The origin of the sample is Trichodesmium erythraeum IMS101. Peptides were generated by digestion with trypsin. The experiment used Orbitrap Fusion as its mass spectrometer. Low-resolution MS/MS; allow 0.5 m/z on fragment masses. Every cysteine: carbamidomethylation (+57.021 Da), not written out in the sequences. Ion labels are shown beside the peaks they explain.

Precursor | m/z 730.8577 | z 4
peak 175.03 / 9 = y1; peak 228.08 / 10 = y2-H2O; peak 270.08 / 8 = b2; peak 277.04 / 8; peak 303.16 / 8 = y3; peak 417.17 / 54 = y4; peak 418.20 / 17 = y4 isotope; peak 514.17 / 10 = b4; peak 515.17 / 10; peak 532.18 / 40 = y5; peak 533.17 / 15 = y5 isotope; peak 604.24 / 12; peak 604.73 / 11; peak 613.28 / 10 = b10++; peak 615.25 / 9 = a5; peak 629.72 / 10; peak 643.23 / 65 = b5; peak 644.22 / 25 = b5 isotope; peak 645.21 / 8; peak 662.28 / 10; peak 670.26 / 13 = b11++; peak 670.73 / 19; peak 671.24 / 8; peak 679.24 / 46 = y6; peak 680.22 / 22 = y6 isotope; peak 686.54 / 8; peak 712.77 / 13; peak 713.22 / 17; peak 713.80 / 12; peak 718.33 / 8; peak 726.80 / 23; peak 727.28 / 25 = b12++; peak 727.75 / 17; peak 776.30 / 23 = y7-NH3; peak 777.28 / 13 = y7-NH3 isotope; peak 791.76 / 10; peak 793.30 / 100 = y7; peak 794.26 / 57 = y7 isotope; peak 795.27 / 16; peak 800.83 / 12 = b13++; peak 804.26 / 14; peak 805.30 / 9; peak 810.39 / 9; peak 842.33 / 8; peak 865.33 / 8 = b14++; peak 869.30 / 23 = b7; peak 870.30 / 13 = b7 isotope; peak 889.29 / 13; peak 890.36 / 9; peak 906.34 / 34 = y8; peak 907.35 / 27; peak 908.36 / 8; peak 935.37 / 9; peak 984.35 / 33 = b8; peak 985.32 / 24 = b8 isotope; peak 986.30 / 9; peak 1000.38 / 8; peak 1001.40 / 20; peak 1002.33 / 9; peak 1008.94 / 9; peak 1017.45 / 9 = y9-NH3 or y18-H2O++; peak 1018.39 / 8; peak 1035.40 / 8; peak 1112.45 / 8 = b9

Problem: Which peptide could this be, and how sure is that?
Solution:
#1 LRDEEPEDKLNIFEGTQLNFDNGAR [firm]

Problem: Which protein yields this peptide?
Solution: Hemolysin-type calcium-binding region (Tery_0424, Q119E0), residues 577 to 601.

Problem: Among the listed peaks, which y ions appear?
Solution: y1, y3, y4, y5, y6, y7 and y8.

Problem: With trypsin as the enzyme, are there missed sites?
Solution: 2 missed: after R2 and K9.

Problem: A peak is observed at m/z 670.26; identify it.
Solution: The signal at m/z 670.26 is annotated b11++: the first 11 residues (LRDEEPEDKLN), charge 2+.